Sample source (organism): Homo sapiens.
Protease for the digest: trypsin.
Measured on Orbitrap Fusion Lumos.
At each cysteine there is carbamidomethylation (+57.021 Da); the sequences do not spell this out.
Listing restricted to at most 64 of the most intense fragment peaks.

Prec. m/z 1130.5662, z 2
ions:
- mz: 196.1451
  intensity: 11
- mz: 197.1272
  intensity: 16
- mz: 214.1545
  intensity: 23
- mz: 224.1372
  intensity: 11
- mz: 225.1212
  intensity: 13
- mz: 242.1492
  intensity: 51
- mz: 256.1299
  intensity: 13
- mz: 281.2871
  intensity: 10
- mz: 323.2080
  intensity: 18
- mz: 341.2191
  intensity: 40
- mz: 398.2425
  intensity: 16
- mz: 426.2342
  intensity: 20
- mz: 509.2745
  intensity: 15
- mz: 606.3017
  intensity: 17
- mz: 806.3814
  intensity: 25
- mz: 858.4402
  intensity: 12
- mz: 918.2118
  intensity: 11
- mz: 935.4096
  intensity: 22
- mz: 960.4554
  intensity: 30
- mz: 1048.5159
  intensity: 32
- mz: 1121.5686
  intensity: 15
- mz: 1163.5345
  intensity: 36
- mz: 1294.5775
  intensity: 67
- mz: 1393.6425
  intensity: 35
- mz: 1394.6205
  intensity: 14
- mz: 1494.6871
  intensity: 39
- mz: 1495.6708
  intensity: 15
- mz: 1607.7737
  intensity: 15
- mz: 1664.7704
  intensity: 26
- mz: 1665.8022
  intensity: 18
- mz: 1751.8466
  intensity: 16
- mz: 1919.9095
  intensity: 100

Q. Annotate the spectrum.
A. y18 (1919.91) | y11 (1294.58) | b2 (242.15) | b3 (341.22) | y13 (1494.69) | y10 (1163.53) | y12 (1393.64) | y9 (1048.52) | y18++ (960.46) | y15 (1664.77) | y7 (806.38) | a2 (214.15) | y8 (935.41) | int. PASGL (426.23) | b3-H2O (323.21) | y5 (606.30) | y16 (1751.85) | int. VP (197.13) | y14 (1607.77) | prec-H2O++ (1121.57) | b2-NH3 (225.12) | int. PAS (256.13) | b2-H2O (224.14)

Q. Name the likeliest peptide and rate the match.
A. {"QLVPASGLTVMDLEAEGTCLR": 0.99}

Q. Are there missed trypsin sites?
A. No.

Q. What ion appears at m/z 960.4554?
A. The ion at m/z 960.4554 is y18++, corresponding to the last 18 residues (PASGLTVMDLEAEGTCLR), charge 2+.

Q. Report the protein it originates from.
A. Pyridoxal-dependent decarboxylase domain-containing protein 1 (PDXDC1, Q6P996), residues 438 to 458 (not unique: other genes encoding it, 1).